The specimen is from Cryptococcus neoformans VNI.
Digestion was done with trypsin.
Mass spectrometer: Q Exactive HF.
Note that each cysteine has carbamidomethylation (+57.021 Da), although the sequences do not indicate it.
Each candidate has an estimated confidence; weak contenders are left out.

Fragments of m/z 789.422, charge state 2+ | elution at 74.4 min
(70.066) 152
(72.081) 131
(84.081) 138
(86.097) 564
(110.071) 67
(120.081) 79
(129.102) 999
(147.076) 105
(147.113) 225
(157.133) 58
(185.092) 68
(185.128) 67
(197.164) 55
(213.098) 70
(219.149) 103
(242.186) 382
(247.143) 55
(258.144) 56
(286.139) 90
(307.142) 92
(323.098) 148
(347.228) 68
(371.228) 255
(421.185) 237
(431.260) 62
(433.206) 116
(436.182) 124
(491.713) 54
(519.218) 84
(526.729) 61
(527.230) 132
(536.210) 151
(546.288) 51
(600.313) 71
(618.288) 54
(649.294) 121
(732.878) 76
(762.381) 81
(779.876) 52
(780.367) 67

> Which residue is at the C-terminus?
It is lysine (K).

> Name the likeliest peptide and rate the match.
IKEFGQILLDNCK
Chance of being right: 0.99

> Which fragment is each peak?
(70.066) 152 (unassigned)
(72.081) 131 (unassigned)
(84.081) 138 (K-NH3 immonium)
(86.097) 564 (L/I immonium)
(110.071) 67 (unassigned)
(120.081) 79 (F immonium)
(129.102) 999 (y1-H2O+)
(147.076) 105 (unassigned)
(147.113) 225 (y1+)
(157.133) 58 (unassigned)
(185.092) 68 (unassigned)
(185.128) 67 (unassigned)
(197.164) 55 (unassigned)
(213.098) 70 (unassigned)
(219.149) 103 (unassigned)
(242.186) 382 (b2+)
(247.143) 55 (unassigned)
(258.144) 56 (int KE)
(286.139) 90 (unassigned)
(307.142) 92 (y2+)
(323.098) 148 (unassigned)
(347.228) 68 (unassigned)
(371.228) 255 (b3+)
(421.185) 237 (y3+)
(431.260) 62 (unassigned)
(433.206) 116 (unassigned)
(436.182) 124 (unassigned)
(491.713) 54 (unassigned)
(519.218) 84 (unassigned)
(526.729) 61 (unassigned)
(527.230) 132 (unassigned)
(536.210) 151 (y4+)
(546.288) 51 (unassigned)
(600.313) 71 (unassigned)
(618.288) 54 (unassigned)
(649.294) 121 (y5+)
(732.878) 76 (y12++)
(762.381) 81 (y6+)
(779.876) 52 (unassigned)
(780.367) 67 (unassigned)

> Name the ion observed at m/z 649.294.
Ion: y5+. m/z: 649.294. Corresponds to the last 5 residues (LDNCK), charge 1+.